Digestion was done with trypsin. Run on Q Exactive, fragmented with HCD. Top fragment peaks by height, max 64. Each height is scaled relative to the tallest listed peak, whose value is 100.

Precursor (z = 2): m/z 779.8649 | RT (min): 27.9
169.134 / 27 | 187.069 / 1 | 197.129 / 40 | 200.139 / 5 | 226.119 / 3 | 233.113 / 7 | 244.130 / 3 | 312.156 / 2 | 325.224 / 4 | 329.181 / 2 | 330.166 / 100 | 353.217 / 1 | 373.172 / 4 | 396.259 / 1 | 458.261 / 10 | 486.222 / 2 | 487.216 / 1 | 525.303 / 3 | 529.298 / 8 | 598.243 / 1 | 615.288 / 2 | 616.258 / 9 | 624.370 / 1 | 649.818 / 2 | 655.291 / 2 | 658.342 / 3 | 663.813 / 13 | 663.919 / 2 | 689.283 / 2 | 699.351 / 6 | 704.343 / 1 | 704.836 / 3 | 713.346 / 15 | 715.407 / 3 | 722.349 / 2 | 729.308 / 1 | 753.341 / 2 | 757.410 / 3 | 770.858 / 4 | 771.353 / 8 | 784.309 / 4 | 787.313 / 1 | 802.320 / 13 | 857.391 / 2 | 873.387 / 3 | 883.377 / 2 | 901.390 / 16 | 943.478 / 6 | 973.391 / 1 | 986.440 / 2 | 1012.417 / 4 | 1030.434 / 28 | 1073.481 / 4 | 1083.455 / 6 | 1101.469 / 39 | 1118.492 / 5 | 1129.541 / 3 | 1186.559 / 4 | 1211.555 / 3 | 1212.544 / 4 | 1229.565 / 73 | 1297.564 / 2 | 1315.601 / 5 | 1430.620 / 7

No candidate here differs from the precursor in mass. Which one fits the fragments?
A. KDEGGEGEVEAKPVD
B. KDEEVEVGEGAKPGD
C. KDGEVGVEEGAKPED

Chosen: A (KDEGGEGEVEAKPVD).

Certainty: 0.99
Assignments: 330.166 is y3, 1229.565 is b12, 197.129 is internal-PV, 1101.469 is b11, 1030.434 is b10, 169.134 is internal-PV-CO, 901.390 is b9, 713.346 is b14++, 802.320 is b8, 663.813 is b13++, 458.261 is y4, 616.258 is b6, 771.353 is precursor-NH3++, 529.298 is y5, 1430.620 is y14, 233.113 is y2, 943.478 is y9, 1083.455 is b11-H2O, 200.139 is internal-AK, 1315.601 is y13, 373.172 is b3, 1073.481 is a11, 1012.417 is b10-H2O, 1186.559 is y12, 1212.544 is b12-NH3, 770.858 is precursor-H2O++, 325.224 is internal-KPV, 784.309 is b8-H2O, 226.119 is b2-H2O, 244.130 is b2, 1129.541 is y11, 1211.555 is b12-H2O, 658.342 is y6, 757.410 is y7, 704.836 is b14-NH3++, 329.181 is internal-EAK, 615.288 is b12++, 312.156 is y3-H2O, 883.377 is b9-H2O, 598.243 is b6-H2O, 396.259 is internal-AKPV, 487.216 is b5, 704.343 is b14-H2O++